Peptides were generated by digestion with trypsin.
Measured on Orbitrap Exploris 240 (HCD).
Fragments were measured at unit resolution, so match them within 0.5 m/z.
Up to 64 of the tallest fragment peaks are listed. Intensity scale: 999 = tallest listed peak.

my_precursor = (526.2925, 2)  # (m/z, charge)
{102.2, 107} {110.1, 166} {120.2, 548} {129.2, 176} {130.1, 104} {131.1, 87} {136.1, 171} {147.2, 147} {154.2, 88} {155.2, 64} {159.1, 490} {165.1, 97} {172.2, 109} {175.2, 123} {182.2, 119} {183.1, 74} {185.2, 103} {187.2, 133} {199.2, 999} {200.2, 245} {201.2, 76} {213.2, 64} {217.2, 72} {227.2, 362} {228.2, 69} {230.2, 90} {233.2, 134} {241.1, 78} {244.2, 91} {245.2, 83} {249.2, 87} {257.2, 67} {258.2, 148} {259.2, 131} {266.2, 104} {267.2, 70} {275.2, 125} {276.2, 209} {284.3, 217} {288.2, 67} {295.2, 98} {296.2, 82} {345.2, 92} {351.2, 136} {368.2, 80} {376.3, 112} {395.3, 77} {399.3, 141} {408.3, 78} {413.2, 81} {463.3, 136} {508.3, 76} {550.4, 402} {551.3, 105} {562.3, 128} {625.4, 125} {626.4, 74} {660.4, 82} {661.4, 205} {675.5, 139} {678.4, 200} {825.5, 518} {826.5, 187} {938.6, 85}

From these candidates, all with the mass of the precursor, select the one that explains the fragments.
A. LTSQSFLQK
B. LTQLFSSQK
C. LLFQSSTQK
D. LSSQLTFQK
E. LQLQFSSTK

C: LLFQSSTQK. Matched ions (b and y): 3 for A, 3 for B, 10 for C, 5 for D and 2 for E.

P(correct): 99%
Interpreted peaks:
120.2 → Imm-F
129.2 → y1-H2O
147.2 → y1
199.2 → a2
227.2 → b2
257.2 → y2-H2O
258.2 → y2-NH3
275.2 → y2
376.3 → y3
413.2 → y7^2
463.3 → y4
550.4 → y5
551.3 → y5 13C
660.4 → y6-H2O
661.4 → y6-NH3
678.4 → y6
825.5 → y7
826.5 → y7 13C
938.6 → y8